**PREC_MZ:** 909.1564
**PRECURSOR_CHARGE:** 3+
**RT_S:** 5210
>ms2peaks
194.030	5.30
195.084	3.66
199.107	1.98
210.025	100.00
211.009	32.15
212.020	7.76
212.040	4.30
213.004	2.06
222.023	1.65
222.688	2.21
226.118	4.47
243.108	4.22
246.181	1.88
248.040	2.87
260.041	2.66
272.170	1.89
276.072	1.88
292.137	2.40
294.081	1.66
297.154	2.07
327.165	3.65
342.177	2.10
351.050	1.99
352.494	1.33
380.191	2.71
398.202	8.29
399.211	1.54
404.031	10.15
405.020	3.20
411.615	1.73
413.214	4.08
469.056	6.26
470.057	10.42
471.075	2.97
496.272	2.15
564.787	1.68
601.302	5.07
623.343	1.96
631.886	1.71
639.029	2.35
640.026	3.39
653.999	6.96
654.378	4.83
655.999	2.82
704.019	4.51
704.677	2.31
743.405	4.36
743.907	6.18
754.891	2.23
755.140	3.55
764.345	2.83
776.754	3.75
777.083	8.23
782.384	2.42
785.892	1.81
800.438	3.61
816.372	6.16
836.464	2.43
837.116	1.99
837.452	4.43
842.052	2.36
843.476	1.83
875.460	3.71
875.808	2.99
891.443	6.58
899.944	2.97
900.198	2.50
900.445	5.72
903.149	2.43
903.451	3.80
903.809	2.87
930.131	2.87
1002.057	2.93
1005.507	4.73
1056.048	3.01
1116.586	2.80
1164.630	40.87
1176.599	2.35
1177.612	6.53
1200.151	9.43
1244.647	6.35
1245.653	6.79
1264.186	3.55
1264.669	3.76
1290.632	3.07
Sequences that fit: unknown
Measured neutral mass: 2724.447 Da

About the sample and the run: The study's record names Homo sapiens and Mus musculus. The digest was prepared with trypsin. Measurements were performed with Q Exactive as the instrument.